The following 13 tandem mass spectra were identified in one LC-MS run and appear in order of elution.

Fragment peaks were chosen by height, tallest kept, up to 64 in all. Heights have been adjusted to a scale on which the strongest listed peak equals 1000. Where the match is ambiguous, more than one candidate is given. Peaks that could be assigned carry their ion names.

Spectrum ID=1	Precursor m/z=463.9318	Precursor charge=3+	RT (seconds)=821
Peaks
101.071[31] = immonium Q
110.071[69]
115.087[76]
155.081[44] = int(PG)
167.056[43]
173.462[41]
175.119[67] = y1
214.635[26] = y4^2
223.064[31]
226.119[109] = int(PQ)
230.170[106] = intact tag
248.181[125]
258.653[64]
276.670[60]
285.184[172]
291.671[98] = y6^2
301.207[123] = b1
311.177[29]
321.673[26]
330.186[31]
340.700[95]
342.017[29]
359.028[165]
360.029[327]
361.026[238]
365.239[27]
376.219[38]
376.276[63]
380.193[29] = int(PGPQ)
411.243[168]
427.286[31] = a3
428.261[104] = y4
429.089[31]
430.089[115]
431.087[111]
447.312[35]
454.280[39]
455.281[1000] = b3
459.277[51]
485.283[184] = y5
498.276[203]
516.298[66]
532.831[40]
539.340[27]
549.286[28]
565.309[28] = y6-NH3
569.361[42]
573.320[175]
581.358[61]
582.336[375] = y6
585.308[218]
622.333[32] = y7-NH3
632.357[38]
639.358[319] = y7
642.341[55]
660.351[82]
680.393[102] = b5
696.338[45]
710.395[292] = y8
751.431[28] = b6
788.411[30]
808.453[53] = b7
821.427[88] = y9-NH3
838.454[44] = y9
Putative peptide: [+229.1629]-APGPQAGPGPGVR
Match confidence: almost certain
Other contenders: n/a
Mods: a TMT 6/10/11-plex tag on the N-terminus | Molecular formula: C58[13C]4H101N18[15N]O17 | Monoisotopic mass: 1388.7727 Da | Residues whose order the peaks leave open: P2-G3, P10-V12

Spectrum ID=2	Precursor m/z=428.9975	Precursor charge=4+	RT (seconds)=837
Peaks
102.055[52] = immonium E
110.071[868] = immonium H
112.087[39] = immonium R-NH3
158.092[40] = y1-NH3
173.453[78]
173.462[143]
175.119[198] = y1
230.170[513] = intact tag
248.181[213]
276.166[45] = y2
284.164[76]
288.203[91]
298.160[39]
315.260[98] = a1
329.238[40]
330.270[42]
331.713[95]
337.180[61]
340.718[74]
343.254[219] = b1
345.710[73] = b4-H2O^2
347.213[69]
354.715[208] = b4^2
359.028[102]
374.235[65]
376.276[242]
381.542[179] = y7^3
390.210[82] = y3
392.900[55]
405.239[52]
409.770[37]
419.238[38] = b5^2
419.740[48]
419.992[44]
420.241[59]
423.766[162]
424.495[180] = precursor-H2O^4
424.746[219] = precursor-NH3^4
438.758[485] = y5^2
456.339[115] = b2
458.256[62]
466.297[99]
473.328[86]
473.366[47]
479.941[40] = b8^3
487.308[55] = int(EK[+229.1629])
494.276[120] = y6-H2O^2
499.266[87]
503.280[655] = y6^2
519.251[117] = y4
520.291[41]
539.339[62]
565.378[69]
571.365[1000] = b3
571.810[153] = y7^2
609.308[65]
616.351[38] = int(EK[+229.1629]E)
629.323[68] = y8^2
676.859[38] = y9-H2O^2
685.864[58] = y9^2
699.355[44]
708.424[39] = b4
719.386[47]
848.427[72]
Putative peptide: [+229.1629]-ILDHEK[+229.1629]ENTR
Match confidence: almost certain
Other contenders: n/a
Mods: a TMT 6/10/11-plex tag on the N-terminus and a TMT 6/10/11-plex tag on K6 | Molecular formula: C68[13C]8H127N19[15N]2O23 | Monoisotopic mass: 1711.9623 Da | Residues whose order the peaks leave open: none

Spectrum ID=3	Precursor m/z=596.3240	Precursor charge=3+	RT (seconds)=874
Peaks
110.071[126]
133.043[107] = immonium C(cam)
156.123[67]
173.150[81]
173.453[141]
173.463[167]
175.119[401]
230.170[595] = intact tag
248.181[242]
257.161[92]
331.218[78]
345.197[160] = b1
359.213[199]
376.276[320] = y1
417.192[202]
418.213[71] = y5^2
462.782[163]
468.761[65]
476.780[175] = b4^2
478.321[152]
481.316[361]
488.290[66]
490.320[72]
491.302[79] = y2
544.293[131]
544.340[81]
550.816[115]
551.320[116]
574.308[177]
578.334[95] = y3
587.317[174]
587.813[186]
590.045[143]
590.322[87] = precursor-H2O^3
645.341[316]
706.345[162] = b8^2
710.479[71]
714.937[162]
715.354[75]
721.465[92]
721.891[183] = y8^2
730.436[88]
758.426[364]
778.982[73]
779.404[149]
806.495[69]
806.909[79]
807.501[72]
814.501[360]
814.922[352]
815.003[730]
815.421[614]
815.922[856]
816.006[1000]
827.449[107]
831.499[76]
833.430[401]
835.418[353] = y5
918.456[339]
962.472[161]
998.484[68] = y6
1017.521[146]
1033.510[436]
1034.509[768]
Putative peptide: [+229.1629]-DSK[+229.1629]YPC[+57.0215]SDK[+229.1629]
Match confidence: highly likely
Other contenders: n/a
Mods: a TMT 6/10/11-plex tag on the N-terminus, a TMT 6/10/11-plex tag on K3, carbamidomethylation on C6 and a TMT 6/10/11-plex tag on K9 | Molecular formula: C69[13C]12H130N15[15N]3O24S | Monoisotopic mass: 1785.9540 Da | Residues whose order the peaks leave open: S2-K3, P5-C6

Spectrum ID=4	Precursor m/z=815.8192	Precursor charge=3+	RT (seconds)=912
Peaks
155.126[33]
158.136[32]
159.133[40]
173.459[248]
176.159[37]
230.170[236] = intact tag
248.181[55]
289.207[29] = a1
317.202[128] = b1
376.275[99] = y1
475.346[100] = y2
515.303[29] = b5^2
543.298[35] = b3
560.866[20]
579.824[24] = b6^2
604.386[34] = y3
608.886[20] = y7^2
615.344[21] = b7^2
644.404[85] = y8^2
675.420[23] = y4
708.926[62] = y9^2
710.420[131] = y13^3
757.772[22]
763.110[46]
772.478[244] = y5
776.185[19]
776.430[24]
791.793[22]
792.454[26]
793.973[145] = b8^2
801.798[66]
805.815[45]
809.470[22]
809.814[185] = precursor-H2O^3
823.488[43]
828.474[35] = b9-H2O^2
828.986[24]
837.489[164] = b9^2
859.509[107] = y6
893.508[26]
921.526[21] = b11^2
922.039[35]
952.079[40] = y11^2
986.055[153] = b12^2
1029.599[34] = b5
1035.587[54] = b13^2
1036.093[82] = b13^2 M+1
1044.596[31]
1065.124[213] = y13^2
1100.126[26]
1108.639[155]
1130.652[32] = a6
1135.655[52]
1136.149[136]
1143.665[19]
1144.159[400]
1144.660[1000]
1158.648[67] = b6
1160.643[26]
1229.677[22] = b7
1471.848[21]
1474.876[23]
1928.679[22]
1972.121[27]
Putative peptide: [+229.1629]-SPEK[+229.1629]EEAK[+229.1629]SPAEVK[+229.1629]
Match confidence: almost certain
Other contenders: n/a
Mods: a TMT 6/10/11-plex tag on the N-terminus, a TMT 6/10/11-plex tag on K4, a TMT 6/10/11-plex tag on K8 and a TMT 6/10/11-plex tag on K14 | Molecular formula: C97[13C]16H189N21[15N]4O33 | Monoisotopic mass: 2444.4298 Da | Residues whose order the peaks leave open: P2-E3, K4-E5

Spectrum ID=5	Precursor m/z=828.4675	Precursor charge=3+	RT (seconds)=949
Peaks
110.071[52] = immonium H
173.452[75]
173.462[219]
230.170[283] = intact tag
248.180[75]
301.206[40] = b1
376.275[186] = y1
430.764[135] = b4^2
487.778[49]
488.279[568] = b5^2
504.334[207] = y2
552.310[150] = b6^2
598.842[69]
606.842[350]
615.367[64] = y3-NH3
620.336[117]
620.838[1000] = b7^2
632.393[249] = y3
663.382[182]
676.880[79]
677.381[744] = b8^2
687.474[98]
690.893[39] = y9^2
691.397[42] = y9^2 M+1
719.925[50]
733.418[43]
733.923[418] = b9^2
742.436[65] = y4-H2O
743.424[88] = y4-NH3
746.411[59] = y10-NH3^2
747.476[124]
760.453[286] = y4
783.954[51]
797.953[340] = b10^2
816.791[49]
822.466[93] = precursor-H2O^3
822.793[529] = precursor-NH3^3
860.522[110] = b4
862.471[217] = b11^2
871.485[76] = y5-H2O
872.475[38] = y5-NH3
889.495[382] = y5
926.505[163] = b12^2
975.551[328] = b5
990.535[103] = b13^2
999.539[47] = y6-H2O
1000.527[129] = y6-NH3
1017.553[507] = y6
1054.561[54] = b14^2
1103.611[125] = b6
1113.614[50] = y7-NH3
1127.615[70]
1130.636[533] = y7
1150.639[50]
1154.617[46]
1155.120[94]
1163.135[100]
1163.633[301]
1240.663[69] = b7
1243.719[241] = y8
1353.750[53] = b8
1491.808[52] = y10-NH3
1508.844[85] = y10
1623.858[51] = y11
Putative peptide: [+229.1629]-ASK[+229.1629]DDQHLLQEQQQK[+229.1629]
Match confidence: almost certain
Other contenders: n/a
Mods: a TMT 6/10/11-plex tag on the N-terminus, a TMT 6/10/11-plex tag on K3 and a TMT 6/10/11-plex tag on K15 | Molecular formula: C98[13C]12H182N27[15N]3O34 | Monoisotopic mass: 2482.3748 Da | Residues whose order the peaks leave open: S2-D4

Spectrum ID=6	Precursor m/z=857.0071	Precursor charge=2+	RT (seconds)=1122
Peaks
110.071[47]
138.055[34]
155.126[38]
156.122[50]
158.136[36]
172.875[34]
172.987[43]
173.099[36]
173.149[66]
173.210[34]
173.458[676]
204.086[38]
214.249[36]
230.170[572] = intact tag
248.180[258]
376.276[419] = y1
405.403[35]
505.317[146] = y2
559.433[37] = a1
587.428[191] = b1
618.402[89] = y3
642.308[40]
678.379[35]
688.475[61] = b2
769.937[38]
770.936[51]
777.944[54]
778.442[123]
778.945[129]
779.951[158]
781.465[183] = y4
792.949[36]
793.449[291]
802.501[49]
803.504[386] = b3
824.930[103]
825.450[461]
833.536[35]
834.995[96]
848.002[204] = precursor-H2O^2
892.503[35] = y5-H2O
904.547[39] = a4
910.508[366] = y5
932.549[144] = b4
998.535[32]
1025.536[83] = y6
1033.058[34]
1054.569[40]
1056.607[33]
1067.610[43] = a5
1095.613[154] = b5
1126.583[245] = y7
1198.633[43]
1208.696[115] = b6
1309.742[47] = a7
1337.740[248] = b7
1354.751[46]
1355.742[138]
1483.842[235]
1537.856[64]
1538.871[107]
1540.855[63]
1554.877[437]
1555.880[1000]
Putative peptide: [+229.1629]-K[+229.1629]TDEYLEK[+229.1629]
Match confidence: almost certain
Other contenders: n/a
Mods: a TMT 6/10/11-plex tag on the N-terminus, a TMT 6/10/11-plex tag on K1 and a TMT 6/10/11-plex tag on K8 | Molecular formula: C69[13C]12H132N13[15N]3O23 | Monoisotopic mass: 1711.9965 Da | Residues whose order the peaks leave open: none

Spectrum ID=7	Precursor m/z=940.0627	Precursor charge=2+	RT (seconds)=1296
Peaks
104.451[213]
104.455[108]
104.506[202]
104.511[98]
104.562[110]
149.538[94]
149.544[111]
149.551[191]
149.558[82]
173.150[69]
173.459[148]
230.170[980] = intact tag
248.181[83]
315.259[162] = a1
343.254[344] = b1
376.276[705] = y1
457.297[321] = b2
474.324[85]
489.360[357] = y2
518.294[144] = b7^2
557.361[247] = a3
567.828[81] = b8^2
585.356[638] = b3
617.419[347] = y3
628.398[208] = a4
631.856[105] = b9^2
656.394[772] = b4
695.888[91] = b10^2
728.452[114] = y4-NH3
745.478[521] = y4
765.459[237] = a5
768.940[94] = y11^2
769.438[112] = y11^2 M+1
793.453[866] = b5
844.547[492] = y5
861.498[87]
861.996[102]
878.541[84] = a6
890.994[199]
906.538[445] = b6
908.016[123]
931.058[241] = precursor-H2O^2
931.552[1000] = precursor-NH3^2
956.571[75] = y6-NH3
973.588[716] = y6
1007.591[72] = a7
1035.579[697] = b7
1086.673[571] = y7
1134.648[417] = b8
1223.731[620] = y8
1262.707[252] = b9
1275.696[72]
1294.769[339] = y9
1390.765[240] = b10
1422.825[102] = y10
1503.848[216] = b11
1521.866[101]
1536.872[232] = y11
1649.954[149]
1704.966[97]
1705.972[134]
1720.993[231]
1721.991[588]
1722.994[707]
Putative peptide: [+229.1629]-LNQAHLEVQQLK[+229.1629]
Match confidence: almost certain
Other contenders: n/a
Mods: a TMT 6/10/11-plex tag on the N-terminus and a TMT 6/10/11-plex tag on K12 | Molecular formula: C78[13C]8H145N21[15N]2O23 | Monoisotopic mass: 1878.1093 Da | Residues whose order the peaks leave open: none

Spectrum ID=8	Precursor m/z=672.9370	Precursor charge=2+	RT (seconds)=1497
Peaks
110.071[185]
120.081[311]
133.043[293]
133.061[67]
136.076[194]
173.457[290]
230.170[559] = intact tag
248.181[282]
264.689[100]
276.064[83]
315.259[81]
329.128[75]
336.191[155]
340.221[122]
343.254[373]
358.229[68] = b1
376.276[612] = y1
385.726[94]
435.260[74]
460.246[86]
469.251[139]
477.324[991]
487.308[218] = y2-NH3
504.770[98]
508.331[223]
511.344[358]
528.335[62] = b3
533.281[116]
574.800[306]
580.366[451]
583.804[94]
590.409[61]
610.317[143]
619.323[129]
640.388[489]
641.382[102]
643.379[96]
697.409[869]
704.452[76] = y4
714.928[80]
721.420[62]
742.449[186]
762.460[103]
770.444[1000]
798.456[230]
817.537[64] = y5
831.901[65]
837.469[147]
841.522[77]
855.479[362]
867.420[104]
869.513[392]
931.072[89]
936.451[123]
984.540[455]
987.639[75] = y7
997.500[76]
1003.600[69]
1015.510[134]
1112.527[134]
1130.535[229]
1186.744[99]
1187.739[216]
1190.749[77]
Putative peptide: [+229.1629]-QGLLSLQK[+229.1629]
Match confidence: highly likely
Other contenders: n/a
Mods: a TMT 6/10/11-plex tag on the N-terminus and a TMT 6/10/11-plex tag on K8 | Molecular formula: C55[13C]8H111N13[15N]2O16 | Monoisotopic mass: 1343.8542 Da | Residues whose order the peaks leave open: G2-L3, S5-Q7

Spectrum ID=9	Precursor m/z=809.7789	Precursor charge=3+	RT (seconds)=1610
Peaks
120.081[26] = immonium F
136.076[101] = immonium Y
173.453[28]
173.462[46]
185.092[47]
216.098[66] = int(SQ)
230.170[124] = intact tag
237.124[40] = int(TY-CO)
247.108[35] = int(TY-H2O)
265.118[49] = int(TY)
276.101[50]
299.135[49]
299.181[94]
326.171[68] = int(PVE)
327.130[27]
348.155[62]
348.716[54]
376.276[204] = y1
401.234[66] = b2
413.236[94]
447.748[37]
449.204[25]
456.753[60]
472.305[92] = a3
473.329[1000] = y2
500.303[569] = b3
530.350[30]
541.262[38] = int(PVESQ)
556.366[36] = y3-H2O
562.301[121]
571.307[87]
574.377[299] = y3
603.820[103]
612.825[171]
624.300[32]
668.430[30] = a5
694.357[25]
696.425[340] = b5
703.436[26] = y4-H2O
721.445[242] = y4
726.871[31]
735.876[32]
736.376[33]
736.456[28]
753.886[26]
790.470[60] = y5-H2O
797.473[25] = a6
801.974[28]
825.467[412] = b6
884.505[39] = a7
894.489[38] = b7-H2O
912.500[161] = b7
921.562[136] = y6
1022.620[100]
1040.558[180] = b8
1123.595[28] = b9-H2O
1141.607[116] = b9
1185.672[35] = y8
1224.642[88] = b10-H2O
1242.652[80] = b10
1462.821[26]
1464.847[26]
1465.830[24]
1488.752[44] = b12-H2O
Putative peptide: [+229.1629]-GNVPVESQTTYTISFTPK[+229.1629]
Match confidence: almost certain
Other contenders: n/a
Mods: a TMT 6/10/11-plex tag on the N-terminus and a TMT 6/10/11-plex tag on K18 | Molecular formula: C104[13C]8H177N23[15N]2O34 | Monoisotopic mass: 2426.3099 Da | Residues whose order the peaks leave open: G1-N2, P4-V5, Y11-T12, I13-S14

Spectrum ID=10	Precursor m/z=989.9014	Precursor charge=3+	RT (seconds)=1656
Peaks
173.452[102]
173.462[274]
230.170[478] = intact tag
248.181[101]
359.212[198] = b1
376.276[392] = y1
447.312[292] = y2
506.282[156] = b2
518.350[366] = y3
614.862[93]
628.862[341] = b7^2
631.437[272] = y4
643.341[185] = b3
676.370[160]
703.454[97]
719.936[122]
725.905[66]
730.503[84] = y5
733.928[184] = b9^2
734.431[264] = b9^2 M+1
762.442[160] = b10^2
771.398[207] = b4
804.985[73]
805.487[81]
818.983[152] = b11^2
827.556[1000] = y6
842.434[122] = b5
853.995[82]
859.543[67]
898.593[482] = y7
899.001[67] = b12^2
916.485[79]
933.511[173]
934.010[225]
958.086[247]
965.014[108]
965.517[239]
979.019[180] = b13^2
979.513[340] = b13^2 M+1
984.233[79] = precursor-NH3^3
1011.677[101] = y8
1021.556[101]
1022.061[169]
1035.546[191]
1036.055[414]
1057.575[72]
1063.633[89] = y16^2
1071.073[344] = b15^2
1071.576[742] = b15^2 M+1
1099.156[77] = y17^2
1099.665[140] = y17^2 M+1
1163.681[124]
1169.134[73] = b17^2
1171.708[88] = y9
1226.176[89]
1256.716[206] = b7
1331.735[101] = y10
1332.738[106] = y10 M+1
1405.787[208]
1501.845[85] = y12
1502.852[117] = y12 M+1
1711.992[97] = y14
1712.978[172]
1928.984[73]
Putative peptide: [+229.1629]-EFHQAGK[+229.1629]PIGLC[+57.0215]C[+57.0215]IAPVLAAK[+229.1629]
Match confidence: almost certain
Other contenders: n/a
Mods: a TMT 6/10/11-plex tag on the N-terminus, a TMT 6/10/11-plex tag on K7, carbamidomethylation on C12, carbamidomethylation on C13 and a TMT 6/10/11-plex tag on K21 | Molecular formula: C126[13C]12H226N31[15N]3O33S2 | Monoisotopic mass: 2966.6807 Da | Residues whose order the peaks leave open: G6-K7, P8-I9

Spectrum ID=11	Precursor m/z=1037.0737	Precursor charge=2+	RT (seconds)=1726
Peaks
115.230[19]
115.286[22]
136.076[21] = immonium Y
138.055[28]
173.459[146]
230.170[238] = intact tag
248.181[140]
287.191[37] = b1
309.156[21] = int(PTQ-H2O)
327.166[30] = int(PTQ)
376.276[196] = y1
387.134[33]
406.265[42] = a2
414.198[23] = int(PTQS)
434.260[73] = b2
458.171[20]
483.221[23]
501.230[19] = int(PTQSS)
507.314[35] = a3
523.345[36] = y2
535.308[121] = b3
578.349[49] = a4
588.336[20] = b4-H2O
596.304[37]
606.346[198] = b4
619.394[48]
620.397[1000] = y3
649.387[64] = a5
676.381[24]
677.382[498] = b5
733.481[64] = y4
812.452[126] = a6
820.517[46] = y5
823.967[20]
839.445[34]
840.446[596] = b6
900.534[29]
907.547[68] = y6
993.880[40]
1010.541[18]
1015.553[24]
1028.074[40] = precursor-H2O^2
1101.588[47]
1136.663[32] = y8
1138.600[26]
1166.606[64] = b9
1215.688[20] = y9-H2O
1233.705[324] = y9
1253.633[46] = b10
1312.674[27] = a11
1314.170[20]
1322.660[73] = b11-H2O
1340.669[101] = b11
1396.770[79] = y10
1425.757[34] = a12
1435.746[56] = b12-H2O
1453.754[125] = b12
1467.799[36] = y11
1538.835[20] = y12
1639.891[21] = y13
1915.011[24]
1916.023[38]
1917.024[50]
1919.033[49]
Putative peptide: [+229.1629]-GFTAAYPTQSSIPFK[+229.1629]
Match confidence: almost certain
Other contenders: n/a
Mods: a TMT 6/10/11-plex tag on the N-terminus and a TMT 6/10/11-plex tag on K15 | Molecular formula: C92[13C]8H151N19[15N]2O26 | Monoisotopic mass: 2072.1348 Da | Residues whose order the peaks leave open: T8-Q9

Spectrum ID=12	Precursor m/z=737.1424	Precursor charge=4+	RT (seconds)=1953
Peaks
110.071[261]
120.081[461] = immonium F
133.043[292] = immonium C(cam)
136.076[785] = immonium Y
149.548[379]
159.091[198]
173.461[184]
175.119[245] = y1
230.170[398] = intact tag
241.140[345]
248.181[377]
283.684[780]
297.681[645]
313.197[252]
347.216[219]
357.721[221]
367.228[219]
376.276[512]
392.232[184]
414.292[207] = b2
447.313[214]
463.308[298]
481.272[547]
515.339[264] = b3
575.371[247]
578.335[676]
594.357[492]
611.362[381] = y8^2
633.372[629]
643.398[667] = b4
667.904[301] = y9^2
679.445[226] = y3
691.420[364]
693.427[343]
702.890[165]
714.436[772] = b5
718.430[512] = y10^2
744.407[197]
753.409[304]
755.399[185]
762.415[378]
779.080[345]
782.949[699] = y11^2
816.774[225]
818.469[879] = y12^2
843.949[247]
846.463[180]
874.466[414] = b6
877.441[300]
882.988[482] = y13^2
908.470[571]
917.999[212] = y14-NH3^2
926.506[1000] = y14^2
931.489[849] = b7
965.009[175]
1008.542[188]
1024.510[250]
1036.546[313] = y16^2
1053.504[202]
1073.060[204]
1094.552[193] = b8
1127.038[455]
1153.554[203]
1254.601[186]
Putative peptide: [+229.1629]-ALTQAC[+57.0215]GYSEAETLTNVLDFK[+229.1629]R
Match confidence: almost certain
Other contenders: n/a
Mods: a TMT 6/10/11-plex tag on the N-terminus, carbamidomethylation on C6 and a TMT 6/10/11-plex tag on K21 | Molecular formula: C123[13C]8H211N31[15N]2O41S | Monoisotopic mass: 2944.5370 Da | Residues whose order the peaks leave open: A1-L2, T15-D19, F20-K21

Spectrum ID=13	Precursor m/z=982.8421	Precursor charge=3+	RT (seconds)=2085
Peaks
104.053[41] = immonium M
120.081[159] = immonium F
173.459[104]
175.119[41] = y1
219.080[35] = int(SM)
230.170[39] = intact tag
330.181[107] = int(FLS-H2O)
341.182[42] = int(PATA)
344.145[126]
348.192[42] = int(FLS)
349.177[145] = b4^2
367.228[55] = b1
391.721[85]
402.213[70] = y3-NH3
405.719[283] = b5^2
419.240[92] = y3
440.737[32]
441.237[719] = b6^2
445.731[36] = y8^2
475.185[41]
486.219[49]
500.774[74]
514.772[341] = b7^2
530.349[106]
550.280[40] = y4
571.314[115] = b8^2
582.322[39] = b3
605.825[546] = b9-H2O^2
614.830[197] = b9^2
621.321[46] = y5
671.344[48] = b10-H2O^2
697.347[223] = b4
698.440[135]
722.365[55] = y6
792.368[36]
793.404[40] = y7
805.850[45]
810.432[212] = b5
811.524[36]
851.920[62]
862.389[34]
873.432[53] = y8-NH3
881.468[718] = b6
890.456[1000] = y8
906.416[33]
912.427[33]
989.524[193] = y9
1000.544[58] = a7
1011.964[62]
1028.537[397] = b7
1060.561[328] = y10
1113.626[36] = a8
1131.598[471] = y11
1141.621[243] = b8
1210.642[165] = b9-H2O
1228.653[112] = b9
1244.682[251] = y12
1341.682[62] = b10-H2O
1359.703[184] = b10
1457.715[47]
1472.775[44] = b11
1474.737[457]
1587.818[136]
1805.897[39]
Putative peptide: [+229.1629]-HSQDLAFLSMLNDIAAVPATAMPFR selected as M+1
Match confidence: highly likely
Other contenders: n/a
Mods: a TMT 6/10/11-plex tag on the N-terminus | Molecular formula: C129[13C]4H210N33[15N]O37S2 | Monoisotopic mass: 2944.5142 Da | Residues whose order the peaks leave open: S2-Q3, N12-D13, P23-F24

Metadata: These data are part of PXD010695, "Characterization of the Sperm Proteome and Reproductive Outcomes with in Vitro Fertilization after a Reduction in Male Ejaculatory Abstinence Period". Sample organism: Homo sapiens. The sample: material: sperm from semen; clinical group: normal. Proteins were subjected to digestion with trypsin. The spectra come from Orbitrap Fusion, and fragmentation was by HCD.